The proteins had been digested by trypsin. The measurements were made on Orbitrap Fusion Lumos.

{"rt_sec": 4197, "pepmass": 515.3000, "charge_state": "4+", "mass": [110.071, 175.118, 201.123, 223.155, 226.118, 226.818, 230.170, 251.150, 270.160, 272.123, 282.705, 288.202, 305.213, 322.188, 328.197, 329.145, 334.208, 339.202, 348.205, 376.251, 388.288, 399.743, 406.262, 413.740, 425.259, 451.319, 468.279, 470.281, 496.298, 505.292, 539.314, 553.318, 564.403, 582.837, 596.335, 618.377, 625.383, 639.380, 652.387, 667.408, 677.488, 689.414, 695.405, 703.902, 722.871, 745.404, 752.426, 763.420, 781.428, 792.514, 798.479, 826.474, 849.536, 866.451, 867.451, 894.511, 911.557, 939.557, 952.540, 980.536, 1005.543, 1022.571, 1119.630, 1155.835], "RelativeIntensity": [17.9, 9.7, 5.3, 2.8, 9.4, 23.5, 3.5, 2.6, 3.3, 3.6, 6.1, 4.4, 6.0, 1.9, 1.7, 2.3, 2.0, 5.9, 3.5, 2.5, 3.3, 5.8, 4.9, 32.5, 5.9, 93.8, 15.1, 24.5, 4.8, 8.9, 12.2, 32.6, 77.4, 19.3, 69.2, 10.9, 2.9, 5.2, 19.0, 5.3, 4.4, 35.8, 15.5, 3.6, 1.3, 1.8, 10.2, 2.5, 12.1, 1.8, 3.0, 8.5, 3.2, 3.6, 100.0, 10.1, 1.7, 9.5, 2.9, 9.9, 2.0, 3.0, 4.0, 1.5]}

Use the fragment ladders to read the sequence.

The precursor sits at m/z 515.3000 with charge 4+, so the neutral mass is 2057.171 Da.

In the y series, reading runs from the C-terminus and begins at water plus a proton (19.018):
y1 175.118: +156.100 = R
y2 288.202: +113.084 = L/I
y3 425.259: +137.057 = H
y4 496.298: +71.039 = A
y5 553.318: +57.020 = G
y6 652.387: +99.069 = V
y7 781.428: +129.041 = E
y8 894.511: +113.083 = L/I
y9 1022.571: +128.060 = Q
y10 1119.630: +97.059 = P
Delta (MH+ - last y): 938.55 = a gap (residues unknown)

We read the b series from the N-terminus, starting from a proton (1.007):
b1 376.251: +375.244 = A with the terminal +304.21
b2 505.292: +129.041 = E
b3 618.377: +113.085 = L/I
b4 689.414: +71.037 = A
b5 826.474: +137.060 = H
b6 939.557: +113.083 = L/I

Answer: the peptide is [TMTpro]-AELAHLPQLEVGAHLR, with calculated mass 2057.171 Da. The mass differences alone cannot distinguish L from I.

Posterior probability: 99%
Fragment matches: b4 (689.414), y5 (553.318), b5^2 (413.740), b6^2 (470.281), b8^2 (582.837), y6 (652.387), imm(H) (110.071), y7 (781.428), b3 (618.377), y8 (894.511), y1 (175.118), b6 (939.557), b2 (505.292), b5 (826.474), whole tag (305.213), int LPQ (339.202), y3 (425.259), b9^2 (639.380), y4 (496.298), y2 (288.202), y10 (1119.630), b10^2 (703.902), int HLP (348.205), y9 (1022.571), a5 (798.479), b1 (376.251), y7-18 (763.420), y9-17 (1005.543), int LAH (322.188), a6 (911.557)
Probable co-eluting peptide: [TMTpro]-YAGVGDIIK[TMTpro], 3+, precursor 515.32. Ions: y1 (451.319), b2 (539.314), y2 (564.403), b3 (596.335), y3 (677.488), b4 (695.405), b5 (752.426), y4 (792.514), y5 (849.536), b6 (867.451), b7 (980.536)